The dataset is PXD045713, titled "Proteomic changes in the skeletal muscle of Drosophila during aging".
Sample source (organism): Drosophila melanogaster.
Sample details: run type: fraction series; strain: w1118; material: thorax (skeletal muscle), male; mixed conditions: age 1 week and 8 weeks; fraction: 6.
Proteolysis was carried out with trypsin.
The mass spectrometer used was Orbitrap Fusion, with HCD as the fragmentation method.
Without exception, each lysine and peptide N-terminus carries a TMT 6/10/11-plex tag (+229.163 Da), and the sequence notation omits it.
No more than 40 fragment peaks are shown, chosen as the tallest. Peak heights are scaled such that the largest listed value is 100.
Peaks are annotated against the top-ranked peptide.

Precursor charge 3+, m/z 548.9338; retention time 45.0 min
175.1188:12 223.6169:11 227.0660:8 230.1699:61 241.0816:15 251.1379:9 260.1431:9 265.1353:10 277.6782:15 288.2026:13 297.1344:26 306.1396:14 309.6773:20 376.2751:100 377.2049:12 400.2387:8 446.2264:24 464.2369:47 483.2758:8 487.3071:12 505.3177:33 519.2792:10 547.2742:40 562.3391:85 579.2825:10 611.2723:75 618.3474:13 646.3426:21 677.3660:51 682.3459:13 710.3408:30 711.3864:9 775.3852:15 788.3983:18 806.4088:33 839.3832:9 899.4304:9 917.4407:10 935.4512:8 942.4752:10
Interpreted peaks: tag ion = 230.1699, y1 = 376.2751, b1 = 377.2049, b2-CH4SO = 400.2387, b2-H2O = 446.2264, b2 = 464.2369, y2-H2O = 487.3071, y2 = 505.3177, b3-CH4SO = 547.2742, y3 = 562.3391, b3 = 611.2723, b4-CH4SO = 646.3426, y4 = 677.3660, a4 = 682.3459, b4 = 710.3408, b5-CH4SO = 775.3852, y5-H2O = 788.3983, y5 = 806.4088, b5 = 839.3832, y6-H2O = 917.4407, y6 = 935.4512
Proposed peptide: M[Oxidation]SM[Oxidation]VEEDGEK
Confidence: 99%
Mods: oxidation on M1 and oxidation on M3
Monoisotopic mass: 1643.7788 Da
Cleavages seen: 9 of 9
Protein's organism: Drosophila melanogaster
Precursor neutral mass: 1643.780 Da
Residues whose order the peaks leave open: none